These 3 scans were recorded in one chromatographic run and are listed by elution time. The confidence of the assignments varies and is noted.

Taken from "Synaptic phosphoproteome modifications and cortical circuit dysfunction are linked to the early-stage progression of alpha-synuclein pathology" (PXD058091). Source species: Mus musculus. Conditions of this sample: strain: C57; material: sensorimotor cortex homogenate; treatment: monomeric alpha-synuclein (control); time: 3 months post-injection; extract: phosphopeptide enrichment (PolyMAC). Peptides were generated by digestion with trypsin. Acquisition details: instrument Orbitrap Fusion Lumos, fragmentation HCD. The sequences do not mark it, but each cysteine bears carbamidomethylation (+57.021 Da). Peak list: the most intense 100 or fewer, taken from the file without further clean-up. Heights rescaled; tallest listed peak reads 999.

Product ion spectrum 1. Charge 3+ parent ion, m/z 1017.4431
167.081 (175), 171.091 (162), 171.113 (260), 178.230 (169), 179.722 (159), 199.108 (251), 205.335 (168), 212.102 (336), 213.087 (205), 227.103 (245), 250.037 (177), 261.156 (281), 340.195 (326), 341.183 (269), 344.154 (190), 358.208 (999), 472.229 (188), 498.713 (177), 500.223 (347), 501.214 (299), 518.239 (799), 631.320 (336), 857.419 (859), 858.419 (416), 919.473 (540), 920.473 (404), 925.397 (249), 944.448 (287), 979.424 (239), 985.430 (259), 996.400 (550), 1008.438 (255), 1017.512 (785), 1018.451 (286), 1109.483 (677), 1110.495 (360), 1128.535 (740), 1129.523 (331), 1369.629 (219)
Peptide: TPDGGHSSQEIKSETSS(ph)NPSSPEICPNK
Confidence: 30%
Alternatives: TPDGGHSSQEIKSETS(ph)SNPSSPEICPNK 25%; TPDGGHSSQEIKS(ph)ETSSNPSSPEICPNK 20%; TPDGGHSSQEIKSET(ph)SSNPSSPEICPNK 15%
Organism: Mus musculus
Ions assigned, taking the likeliest candidate:
y2+: 261.156
y3+: 358.208
y4+: 518.239
y5+: 631.320
y7+: 857.419
y8+: 944.448
y10+: 1128.535
b2+: 199.108
b10+: 996.400
b11+: 1109.483
y3-H2O+: 340.195
y3-NH3+: 341.183
y4-NH3+: 501.214
a2+: 171.113
internal NP: 212.102
internal PD: 213.087
internal PE: 227.103
y7+ 13C: 858.419
b11+ 13C: 1110.495

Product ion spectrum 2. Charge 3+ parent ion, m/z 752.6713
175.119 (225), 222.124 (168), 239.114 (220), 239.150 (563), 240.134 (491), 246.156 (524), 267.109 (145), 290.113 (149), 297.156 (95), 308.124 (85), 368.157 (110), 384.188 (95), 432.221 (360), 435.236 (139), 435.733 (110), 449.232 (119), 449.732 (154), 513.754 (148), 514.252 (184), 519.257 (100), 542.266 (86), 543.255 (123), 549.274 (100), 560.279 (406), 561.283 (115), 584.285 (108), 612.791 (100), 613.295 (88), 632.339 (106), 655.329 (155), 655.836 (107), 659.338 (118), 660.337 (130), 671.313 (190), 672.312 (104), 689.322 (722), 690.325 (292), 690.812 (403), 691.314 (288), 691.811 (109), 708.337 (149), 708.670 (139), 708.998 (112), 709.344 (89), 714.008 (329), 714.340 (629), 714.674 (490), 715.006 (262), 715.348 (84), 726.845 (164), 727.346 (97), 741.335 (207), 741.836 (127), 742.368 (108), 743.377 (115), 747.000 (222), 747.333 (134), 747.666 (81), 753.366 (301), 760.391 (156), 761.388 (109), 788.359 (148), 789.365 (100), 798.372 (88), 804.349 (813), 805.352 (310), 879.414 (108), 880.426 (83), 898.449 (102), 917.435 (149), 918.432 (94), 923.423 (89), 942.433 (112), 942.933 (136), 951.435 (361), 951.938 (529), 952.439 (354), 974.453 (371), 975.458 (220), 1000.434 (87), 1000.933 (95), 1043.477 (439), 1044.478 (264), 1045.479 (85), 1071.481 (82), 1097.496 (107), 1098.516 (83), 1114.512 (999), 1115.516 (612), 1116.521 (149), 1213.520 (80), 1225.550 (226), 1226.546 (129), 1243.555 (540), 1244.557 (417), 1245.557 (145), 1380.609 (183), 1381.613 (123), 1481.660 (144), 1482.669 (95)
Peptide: QKGSYLTHEAS(ph)GLDEQGEAR
Confidence: 95%
Alternatives: none
Formula: C90H143N28O38P | Organism: Mus musculus | Order not fixed by the main ion series: Q1-K2, G3-S11, G17-E18
Ions assigned:
y1+: 175.119
y2+: 246.156
y4+: 432.221
y5+: 560.279
y6+: 689.322
y7+: 804.349
y8+: 917.435
y9+: 974.453
y18++: 1000.434
y5-H2O+: 542.266
y5-NH3+: 543.255
y6-H2O+: 671.313
y10-H3PO4+: 1043.477
y11-H3PO4+: 1114.512
y12-H3PO4+: 1243.555
y13-H3PO4+: 1380.609
y13-H3PO4++: 690.812
y14-H3PO4+: 1481.660
y14-H3PO4++: 741.335
y16-H3PO4++: 879.414
y18-H3PO4++: 951.435
b2-H2O+: 239.150
b2-NH3+: 240.134
b3-NH3+: 297.156
b4-NH3+: 384.188
b6-NH3+: 660.337
b7-H2O+: 760.391
b8-NH3+: 898.449
b8-H2O++: 449.232
b9-H2O++: 513.754
b9-NH3++: 514.252
b10-NH3+: 1098.516
b10-H2O++: 549.274
precursor-NH3+++: 747.000
internal TH: 239.114
internal HE: 267.109
internal GSY-H2O: 290.113
internal GSY: 308.124
internal THE: 368.157
y5+ 13C: 561.283
y6-H2O+ 13C: 672.312
y6+ 13C: 690.325
y13-H3PO4++ 13C: 691.314
y13-H3PO4++ 13C2: 691.811
y14-H3PO4++ 13C: 741.836
precursor-NH3+++ 13C: 747.333
precursor-NH3+++ 13C2: 747.666
b7-H2O+ 13C: 761.388
y7+ 13C: 805.352
y8+ 13C: 918.432
y18-H3PO4++ 13C: 951.938
y18-H3PO4++ 13C2: 952.439
y9+ 13C: 975.458
y18++ 13C: 1000.933
y10-H3PO4+ 13C: 1044.478
y10-H3PO4+ 13C2: 1045.479
y11-H3PO4+ 13C: 1115.516
y11-H3PO4+ 13C2: 1116.521
y12-H3PO4+ 13C: 1244.557
y12-H3PO4+ 13C2: 1245.557
y13-H3PO4+ 13C: 1381.613
y14-H3PO4+ 13C: 1482.669

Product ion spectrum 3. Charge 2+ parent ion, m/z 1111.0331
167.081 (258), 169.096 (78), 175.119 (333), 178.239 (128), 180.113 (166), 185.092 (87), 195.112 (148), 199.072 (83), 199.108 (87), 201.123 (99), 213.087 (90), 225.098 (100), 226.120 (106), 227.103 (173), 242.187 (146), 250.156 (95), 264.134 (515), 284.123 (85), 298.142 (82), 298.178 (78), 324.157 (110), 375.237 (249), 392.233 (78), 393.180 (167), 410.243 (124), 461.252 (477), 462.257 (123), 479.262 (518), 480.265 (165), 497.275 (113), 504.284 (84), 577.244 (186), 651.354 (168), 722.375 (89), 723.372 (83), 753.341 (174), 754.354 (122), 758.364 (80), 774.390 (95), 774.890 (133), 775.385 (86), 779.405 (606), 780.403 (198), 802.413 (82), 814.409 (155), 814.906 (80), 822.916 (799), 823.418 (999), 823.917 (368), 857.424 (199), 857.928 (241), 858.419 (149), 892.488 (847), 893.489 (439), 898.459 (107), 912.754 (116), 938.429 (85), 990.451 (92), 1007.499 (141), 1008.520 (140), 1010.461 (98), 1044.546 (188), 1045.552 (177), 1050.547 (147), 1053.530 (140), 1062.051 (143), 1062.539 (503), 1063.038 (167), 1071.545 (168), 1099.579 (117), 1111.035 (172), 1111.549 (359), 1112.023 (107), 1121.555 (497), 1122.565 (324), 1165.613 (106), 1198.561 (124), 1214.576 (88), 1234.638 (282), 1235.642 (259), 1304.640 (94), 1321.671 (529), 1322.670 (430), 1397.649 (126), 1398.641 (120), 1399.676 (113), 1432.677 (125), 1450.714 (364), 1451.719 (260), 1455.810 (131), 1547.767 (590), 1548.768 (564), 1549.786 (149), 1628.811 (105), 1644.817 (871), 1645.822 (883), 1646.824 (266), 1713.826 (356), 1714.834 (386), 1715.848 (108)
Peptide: (pyro)-QGLKS(ph)PPESLNDLGAFESLR
Confidence: 99%
Alternatives: none
Formula: C94H150N25O35P | Organism: Mus musculus | Order not fixed by the main ion series: Q1-K4, S18-L19
Ions assigned:
y1+: 175.119
y3+: 375.237
y4+: 504.284
y5+: 651.354
y6+: 722.375
y7+: 779.405
y8+: 892.488
y9+: 1007.499
y10+: 1121.555
y11+: 1234.638
y12+: 1321.671
y13+: 1450.714
y14+: 1547.767
y14++: 774.390
y15+: 1644.817
y15++: 822.916
b4+: 410.243
b5+: 577.244
y12-NH3+: 1304.640
y15-NH3++: 814.409
y16-H3PO4+: 1713.826
y16-H3PO4++: 857.424
b3-H2O+: 264.134
b4-H2O+: 392.233
b5-H3PO4+: 479.262
b7-H2O+: 753.341
b8-H3PO4+: 802.413
precursor-H3PO4++: 1062.051
precursor++: 1111.035
internal PP: 195.112
internal PE-CO: 199.108
internal SL: 201.123
internal PE: 227.103
internal LK: 242.187
internal PPE: 324.157
b5-H3PO4+ 13C: 480.265
y14++ 13C: 774.890
y14++ 13C2: 775.385
y7+ 13C: 780.403
y15-NH3++ 13C: 814.906
y15++ 13C: 823.418
y15++ 13C2: 823.917
y16-H3PO4++ 13C: 857.928
y8+ 13C: 893.489
y10+ 13C: 1122.565
y11+ 13C: 1235.642
y12+ 13C: 1322.670
y13+ 13C: 1451.719
y14+ 13C: 1548.768
y15+ 13C: 1645.822
y15+ 13C2: 1646.824
y16-H3PO4+ 13C: 1714.834
y16-H3PO4+ 13C2: 1715.848